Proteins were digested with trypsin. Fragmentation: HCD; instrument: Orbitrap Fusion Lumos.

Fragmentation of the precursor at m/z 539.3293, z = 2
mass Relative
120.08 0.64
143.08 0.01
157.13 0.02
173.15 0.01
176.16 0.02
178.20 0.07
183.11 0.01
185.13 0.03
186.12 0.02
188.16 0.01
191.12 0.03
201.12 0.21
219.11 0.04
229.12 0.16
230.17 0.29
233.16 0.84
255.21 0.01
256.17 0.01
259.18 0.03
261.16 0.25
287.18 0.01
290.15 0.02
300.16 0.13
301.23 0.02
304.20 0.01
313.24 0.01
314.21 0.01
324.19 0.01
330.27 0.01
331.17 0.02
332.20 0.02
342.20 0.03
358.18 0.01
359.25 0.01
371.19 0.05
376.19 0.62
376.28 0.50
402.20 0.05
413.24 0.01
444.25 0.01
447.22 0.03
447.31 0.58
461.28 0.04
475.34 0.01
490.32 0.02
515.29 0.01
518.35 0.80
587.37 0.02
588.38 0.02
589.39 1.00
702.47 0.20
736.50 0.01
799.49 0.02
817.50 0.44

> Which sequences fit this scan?
  FIDIAAAK(+229.16) | confident

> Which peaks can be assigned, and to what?
376.28 is y1, 447.31 is y2, 518.35 is y3, 589.39 is y4, 702.47 is y5, 817.50 is y6, 261.16 is b2, 376.19 is b3, 359.25 is y1-NH3, 799.49 is y6-H2O, 358.18 is b3-H2O, 233.16 is a2, 143.08 is internal-AA, 157.13 is internal-IA-CO, 185.13 is internal-IA, 201.12 is internal-ID-CO, 229.12 is internal-ID, 256.17 is internal-IAA, 300.16 is internal-DIA, 342.20 is internal-IDI, 371.19 is internal-DIAA, 413.24 is internal-IDIA, 120.08 is imm(F), 230.17 is intact tag